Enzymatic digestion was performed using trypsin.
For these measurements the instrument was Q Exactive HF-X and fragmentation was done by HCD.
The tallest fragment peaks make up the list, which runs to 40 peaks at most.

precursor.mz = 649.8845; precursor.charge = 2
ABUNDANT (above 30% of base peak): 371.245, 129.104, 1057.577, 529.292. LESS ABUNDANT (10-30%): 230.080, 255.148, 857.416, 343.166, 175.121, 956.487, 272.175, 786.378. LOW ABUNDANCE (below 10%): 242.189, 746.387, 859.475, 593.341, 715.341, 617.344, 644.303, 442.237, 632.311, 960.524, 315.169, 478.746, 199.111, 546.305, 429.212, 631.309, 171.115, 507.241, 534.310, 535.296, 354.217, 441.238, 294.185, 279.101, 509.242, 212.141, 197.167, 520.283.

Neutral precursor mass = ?
Neutral mass: 1297.754 Da; formula: (m/z − 1.00728) × 2.

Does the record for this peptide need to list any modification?
No, nothing to report.

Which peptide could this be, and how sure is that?
IKPTLEAGQSVR (prob. 0.99)

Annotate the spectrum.
175.121 y1
546.305 y5
617.344 y6
746.387 y7
859.475 y8
960.524 y9
1057.577 y10
529.292 y10²⁺
593.341 y11²⁺
242.189 b2
520.283 y10-H2O²⁺
315.169 int. QSV
441.238 int. PTLE

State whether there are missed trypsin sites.
None present.